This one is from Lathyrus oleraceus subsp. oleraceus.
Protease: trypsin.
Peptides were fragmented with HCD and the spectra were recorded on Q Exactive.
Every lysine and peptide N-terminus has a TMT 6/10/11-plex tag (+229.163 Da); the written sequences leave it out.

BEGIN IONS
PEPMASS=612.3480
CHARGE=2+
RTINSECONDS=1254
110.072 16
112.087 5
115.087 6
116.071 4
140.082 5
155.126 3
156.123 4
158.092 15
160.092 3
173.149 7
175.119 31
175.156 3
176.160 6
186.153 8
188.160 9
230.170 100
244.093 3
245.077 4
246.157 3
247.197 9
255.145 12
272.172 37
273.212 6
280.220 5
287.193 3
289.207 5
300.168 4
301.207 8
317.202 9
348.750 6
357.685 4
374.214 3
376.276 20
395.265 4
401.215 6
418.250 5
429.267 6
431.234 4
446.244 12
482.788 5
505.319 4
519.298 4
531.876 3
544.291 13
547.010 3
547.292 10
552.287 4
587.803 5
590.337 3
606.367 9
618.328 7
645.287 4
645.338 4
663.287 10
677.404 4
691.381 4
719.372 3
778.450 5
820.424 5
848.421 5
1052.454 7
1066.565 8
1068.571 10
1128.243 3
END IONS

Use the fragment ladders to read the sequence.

A neutral mass of 1222.681 Da follows from the precursor at m/z 612.3480 with charge 2+.

y ladder as read from the C-terminus, with water plus a proton (19.018) as the base:
y1 376.276: +357.258 = K(+229.16)
y2 505.319: +129.043 = E
y3 606.367: +101.048 = T
y4 677.404: +71.037 = A
y5 778.450: +101.046 = T
The last y ion falls 445.24 short of MH+, which corresponds to perhaps C + L/I, or D + T, or E + S, after taking off the terminal +229.16 (order unknown)

b fragments, read from the N-terminus, starting with one proton (1.007):
b1 317.202: +316.195 = S with the terminal +229.16
b2 446.244: +129.042 = E
b3 547.292: +101.048 = T
b4 618.328: +71.036 = A
b5 719.372: +101.044 = T
b6 848.421: +129.049 = E
MH+ minus water minus the last b ion: 357.26 = K(+229.16)

With a calculated mass of 1222.681 Da, SETATEK is the matched peptide.

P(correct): 0.99
Explained peaks:
intact tag 230.170
a1 289.207
b1 317.202
y1 376.276
a2 418.250
b2 446.244
y2 505.319
a3 519.298
b3 547.292
a4 590.337
y3 606.367
b4 618.328
y4 677.404
a5 691.381
b5 719.372
y5 778.450
a6 820.424
b6 848.421